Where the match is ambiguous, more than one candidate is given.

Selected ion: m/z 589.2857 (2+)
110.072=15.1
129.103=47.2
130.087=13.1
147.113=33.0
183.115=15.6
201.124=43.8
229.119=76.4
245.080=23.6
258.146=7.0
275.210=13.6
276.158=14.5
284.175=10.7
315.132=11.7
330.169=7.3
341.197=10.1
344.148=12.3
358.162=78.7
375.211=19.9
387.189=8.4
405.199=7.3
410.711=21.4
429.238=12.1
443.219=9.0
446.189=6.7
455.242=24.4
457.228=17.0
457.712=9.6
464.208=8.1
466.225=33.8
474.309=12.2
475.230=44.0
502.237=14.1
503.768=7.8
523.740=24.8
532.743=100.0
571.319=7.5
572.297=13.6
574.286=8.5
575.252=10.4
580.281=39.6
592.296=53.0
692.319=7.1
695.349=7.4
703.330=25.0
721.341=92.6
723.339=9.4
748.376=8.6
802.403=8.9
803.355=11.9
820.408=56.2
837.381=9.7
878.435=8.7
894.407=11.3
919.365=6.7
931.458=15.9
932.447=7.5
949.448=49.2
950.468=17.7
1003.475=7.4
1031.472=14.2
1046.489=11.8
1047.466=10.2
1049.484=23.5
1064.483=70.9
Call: IDEVEHNGHK, probability 99%
Mods: none
Explained intensity: 79%
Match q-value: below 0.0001
Precursor neutral mass: 1176.557 Da
Peak annotations: 110.07 -> imm(H) | 129.10 -> y1-H2O | 130.09 -> y1-NH3 | 147.11 -> y1 | 201.12 -> a2 | 229.12 -> b2 | 245.08 -> internal DE | 284.18 -> y2 | 330.17 -> a3 | 341.20 -> y3 | 344.15 -> internal DEV | 358.16 -> b3 | 410.71 -> y7²⁺ | 429.24 -> a4 | 446.19 -> internal HNGH | 455.24 -> y4 | 457.23 -> b4 | 466.23 -> y8-H2O²⁺ | 475.23 -> y8²⁺ | 523.74 -> y9-H2O²⁺ | 532.74 -> y9²⁺ | 580.28 -> p-H2O²⁺ | 592.30 -> y5 | 703.33 -> y6-H2O | 721.34 -> y6 | 723.34 -> b6 | 802.40 -> y7-H2O | 820.41 -> y7 | 837.38 -> b7 | 894.41 -> b8 | 931.46 -> y8-H2O | 949.45 -> y8 | 1031.47 -> b9 | 1046.49 -> y9-H2O | 1047.47 -> y9-NH3 | 1064.48 -> y9

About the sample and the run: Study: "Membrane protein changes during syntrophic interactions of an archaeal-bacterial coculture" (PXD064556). Organisms in this study: Nitratidesulfovibrio vulgaris str. Hildenborough and Methanococcus maripaludis S2. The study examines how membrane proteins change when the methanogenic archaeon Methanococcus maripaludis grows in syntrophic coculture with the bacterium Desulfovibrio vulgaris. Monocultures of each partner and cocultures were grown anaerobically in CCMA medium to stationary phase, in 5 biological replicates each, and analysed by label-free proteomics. Conditions of this sample: material: whole cells; medium: CCMA medium, anaerobic, 37 °C; time: stationary phase. Protease: trypsin. Acquired on Orbitrap Exploris 480 with HCD.